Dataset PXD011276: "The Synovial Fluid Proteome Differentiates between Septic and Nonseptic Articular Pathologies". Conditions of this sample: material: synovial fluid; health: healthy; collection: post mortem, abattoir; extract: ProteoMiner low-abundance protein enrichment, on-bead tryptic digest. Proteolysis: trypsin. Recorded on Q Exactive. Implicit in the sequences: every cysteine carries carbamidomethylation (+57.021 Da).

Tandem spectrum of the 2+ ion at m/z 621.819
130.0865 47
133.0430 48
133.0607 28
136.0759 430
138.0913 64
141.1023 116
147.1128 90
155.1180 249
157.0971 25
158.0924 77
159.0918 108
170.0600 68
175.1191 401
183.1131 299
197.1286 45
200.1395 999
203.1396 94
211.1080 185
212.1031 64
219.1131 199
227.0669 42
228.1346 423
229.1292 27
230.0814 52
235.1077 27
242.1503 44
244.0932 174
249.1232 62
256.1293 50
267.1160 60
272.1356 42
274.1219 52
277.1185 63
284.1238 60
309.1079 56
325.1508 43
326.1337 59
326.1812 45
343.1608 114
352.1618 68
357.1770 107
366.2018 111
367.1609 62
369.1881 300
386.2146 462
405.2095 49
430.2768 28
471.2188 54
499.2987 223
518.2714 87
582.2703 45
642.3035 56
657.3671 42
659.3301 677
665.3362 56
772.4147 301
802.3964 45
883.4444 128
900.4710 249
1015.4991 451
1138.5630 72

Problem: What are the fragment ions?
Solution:
- y1 +R, 175.1191
- y3 +PN, 386.2146
- y4 +L, 499.2987
- y5 +C, 659.3301
- y6 +I, 772.4147
- y7 +Q, 900.4710
- y8 +D, 1015.4991
- b2 +NL, 228.1346
- b3 +D, 343.1608
- b4 +Q, 471.2188
- y1-NH3, 158.0924
- y2-NH3, 272.1356
- y3-NH3, 369.1881
- y5-NH3, 642.3035
- y7-NH3, 883.4444
- b2-NH3, 211.1080
- b3-H2O, 325.1508
- b3-NH3, 326.1337
- a2, 200.1395
- internal PN, 212.1031
- internal QI, 242.1503
- internal DQ, 244.0932
- internal IC, 274.1219
- internal LDQ, 357.1770
- imm C(cam), 133.0430

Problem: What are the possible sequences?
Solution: NLDQICLPNR
Confidence: 0.99

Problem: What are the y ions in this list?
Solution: y1, y3, y4, y5, y6, y7 and y8.

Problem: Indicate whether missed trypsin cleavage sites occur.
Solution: None present.